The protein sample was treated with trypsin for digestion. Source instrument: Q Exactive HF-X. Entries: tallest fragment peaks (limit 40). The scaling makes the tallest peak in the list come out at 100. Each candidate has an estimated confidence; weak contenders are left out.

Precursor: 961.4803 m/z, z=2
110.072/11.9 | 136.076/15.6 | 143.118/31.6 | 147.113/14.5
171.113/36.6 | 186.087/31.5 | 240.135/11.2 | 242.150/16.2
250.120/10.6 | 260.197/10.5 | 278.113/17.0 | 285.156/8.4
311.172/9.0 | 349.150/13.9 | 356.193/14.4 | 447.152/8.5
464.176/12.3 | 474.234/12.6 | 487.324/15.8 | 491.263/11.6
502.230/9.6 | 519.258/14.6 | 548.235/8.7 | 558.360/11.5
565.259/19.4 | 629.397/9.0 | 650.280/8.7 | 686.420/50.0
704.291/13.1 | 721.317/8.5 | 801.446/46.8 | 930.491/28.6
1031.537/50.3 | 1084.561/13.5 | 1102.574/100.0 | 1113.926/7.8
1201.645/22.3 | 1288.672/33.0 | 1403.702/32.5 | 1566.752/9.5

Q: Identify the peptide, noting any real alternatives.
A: AVANYDSVATEDGAANIIK
Match confidence: 99%

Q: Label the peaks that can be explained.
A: 147.113 y1 | 260.197 y2 | 487.324 y4 | 558.360 y5 | 629.397 y6 | 686.420 y7 | 801.446 y8 | 930.491 y9 | 1031.537 y10 | 1102.574 y11 | 1201.645 y12 | 1288.672 y13 | 1403.702 y14 | 1566.752 y15 | 171.113 b2 | 242.150 b3 | 356.193 b4 | 519.258 b5 | 721.317 b7 | 1084.561 y11-18 | 502.230 b5-17 | 704.291 b7-17 | 143.118 a2 | 491.263 a5 | 186.087 int(AN) | 250.120 int(NY-28) | 278.113 int(NY) | 285.156 int(VAN) | 349.150 int(ANY) | 464.176 int(ANYD) | 136.076 imm Y

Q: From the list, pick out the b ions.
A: b2, b3, b4, b5 and b7.

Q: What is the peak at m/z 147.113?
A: For m/z 147.113, the assignment is y1: the last residue (K), charge 1+.

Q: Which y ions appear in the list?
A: y1, y2, y4, y5, y6, y7, y8, y9, y10, y11, y12, y13, y14 and y15.

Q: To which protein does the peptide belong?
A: Putative short-chain type dehydrogenase/reductase Rv0148 (Rv0148, P96825, Mycobacterium tuberculosis), residues 66 to 84.